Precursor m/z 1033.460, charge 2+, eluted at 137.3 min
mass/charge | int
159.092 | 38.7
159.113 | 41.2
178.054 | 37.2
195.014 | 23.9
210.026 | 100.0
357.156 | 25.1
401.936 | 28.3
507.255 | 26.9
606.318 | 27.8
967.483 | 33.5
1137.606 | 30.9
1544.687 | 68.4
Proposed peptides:
  TSWFSC[Carbamidomethyl]C[Carbamidomethyl]GLFDVVTGSSR: 90%
PTMs: carbamidomethylation on C6 and carbamidomethylation on C7
Elemental formula: C89H132N24O29S2
Intensity explained: 52%
Bonds covered: 5 of 17
Observed mass: 2064.905 Da
Fragment annotation:
159.092: immonium W
357.156: b3-H2O
507.255: y5
606.318: y6
967.483: y9
1137.606: y11
1544.687: y14

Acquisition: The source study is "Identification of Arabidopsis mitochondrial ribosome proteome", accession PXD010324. Sampled organism(s): Arabidopsis thaliana. Experimental condition: material: purified mitochondria from flowers; dose: 100 mM KCl. Cleaved with trypsin. MS/MS acquired on Q Exactive.